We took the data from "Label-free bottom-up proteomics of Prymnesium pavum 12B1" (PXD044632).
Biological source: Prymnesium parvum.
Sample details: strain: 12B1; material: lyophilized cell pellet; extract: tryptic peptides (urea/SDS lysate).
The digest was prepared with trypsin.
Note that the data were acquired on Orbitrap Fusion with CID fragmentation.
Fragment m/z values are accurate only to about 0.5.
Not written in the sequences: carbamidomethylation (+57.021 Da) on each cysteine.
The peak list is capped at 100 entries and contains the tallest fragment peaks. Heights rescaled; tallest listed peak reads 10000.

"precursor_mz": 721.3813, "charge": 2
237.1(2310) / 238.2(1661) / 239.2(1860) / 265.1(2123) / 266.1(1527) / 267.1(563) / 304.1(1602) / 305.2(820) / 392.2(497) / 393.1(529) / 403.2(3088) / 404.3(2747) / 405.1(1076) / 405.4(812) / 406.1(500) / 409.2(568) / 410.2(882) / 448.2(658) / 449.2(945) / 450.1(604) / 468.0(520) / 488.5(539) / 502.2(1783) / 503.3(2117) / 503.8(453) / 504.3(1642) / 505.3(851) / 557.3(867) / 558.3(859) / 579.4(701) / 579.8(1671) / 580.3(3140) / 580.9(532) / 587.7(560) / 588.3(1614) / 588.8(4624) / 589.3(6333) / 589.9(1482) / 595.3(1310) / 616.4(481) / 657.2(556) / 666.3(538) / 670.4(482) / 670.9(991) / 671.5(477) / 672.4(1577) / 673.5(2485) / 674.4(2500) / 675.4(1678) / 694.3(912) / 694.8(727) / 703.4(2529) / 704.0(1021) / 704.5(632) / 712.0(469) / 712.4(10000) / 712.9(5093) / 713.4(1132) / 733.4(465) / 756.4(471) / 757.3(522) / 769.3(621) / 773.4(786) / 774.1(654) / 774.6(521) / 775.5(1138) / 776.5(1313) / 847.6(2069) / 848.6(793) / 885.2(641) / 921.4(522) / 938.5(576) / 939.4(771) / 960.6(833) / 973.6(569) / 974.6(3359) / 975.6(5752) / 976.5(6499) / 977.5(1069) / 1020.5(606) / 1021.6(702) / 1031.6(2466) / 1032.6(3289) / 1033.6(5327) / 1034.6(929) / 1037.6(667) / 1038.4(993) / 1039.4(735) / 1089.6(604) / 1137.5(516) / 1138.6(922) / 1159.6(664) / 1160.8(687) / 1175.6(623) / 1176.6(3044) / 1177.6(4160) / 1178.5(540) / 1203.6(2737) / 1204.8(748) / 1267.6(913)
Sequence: THNEIATTALSGVK, 0.98
Calculated mass: 1440.7573 Da
Precursor error: -6.4 ppm
Intensity explained: 18%
Cleavages seen: 7 of 13
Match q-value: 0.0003
Source protein: Nudix hydrolase domain-containing protein (AB1Y20_009496, A0AB34K4M1)
Residues: 308-321
Residues whose order the peaks leave open: T7-A9, L10-K14
Labelled peaks:
mz,ion
239.2,b_2+
503.3,y_5+
557.3,y_6-NH3+
595.3,b_5+
666.3,b_6+
670.9,y_13++
712.4,prec-H2O++
776.5,y_8+
847.6,y_9+
848.6,y_9+ isotope
921.4,b_9-H2O+
939.4,b_9+
960.6,y_10+
1089.6,y_11+
1203.6,y_12+
1204.8,y_12+ isotope